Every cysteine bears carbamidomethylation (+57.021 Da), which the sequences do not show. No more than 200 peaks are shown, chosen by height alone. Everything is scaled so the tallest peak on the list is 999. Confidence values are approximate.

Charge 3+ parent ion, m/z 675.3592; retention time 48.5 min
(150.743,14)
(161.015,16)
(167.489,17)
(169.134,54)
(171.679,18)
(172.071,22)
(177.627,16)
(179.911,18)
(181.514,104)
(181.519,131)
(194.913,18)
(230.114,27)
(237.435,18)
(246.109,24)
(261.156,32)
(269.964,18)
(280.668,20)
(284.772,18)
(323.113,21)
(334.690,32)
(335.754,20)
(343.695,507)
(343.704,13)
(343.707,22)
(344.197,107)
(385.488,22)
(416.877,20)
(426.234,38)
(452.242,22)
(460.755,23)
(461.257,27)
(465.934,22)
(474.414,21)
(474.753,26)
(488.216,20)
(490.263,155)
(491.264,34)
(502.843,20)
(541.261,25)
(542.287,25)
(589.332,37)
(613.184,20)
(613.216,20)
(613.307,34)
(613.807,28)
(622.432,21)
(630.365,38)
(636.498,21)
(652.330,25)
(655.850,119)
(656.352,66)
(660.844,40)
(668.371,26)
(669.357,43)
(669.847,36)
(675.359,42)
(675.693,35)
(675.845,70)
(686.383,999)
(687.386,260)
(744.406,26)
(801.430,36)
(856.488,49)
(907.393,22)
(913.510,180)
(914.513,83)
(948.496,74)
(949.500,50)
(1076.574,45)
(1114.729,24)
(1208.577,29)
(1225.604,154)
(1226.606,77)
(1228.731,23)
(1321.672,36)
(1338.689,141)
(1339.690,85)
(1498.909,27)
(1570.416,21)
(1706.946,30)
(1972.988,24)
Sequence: MKGVTIGNFYGGIPVTQNK, fairly high
PTMs: none
Precursor mass error: -0.2 ppm
Matched intensity: 72%
From protein: RNA helicase (CHLRE_17g719000v5, A8JIJ1)
Measured neutral mass: 2023.056 Da
Order not shown by the fragments: M1-I6, G7-N8, T16-Q17, N18-K19
Explained peaks: y(2) 261.156, y(4) 490.263, y(5) 589.332, y(6) 686.383, y(6)++ 343.695, y(8) 856.488, y(9) 913.510, y(10) 1076.574, b(6) 630.365, b(8) 801.430, b(9) 948.496, b(9)++ 474.753, b(12) 1225.604, b(12)++ 613.307, b(13) 1338.689, b(13)++ 669.847, y(6)-H2O 668.371, y(6)-H2O++ 334.690, b(12)-NH3 1208.577, b(13)-NH3 1321.672, b(13)-H2O++ 660.844, prec+++ 675.359, int. GN 172.071, int. TQ 230.114, int. PVTQ 426.234, y(6)++ isotope 344.197, y(4) isotope 491.264, b(12)++ isotope 613.807, prec+++ isotope 675.693, y(6) isotope 687.386, y(9) isotope 914.513, b(9) isotope 949.500, b(12) isotope 1226.606, b(13) isotope 1339.690

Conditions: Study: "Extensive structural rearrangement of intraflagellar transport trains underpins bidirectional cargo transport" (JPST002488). Biological source: Chlamydomonas reinhardtii. Recorded for this sample: strain: CC-4422 (dhc1b-3, mt+); genotype: dhc1b-3 temperature-sensitive dynein-2 heavy chain mutant; material: cilia; treatment: 34 °C for 10 hours, in situ DSSO cross-linking; medium: Tris-acetate-phosphate (TAP); extract: DSSO cross-linked peptides, size exclusion chromatography fraction; fraction: SEC C4. The sample was digested using trypsin. The instrument in this experiment was Orbitrap Eclipse.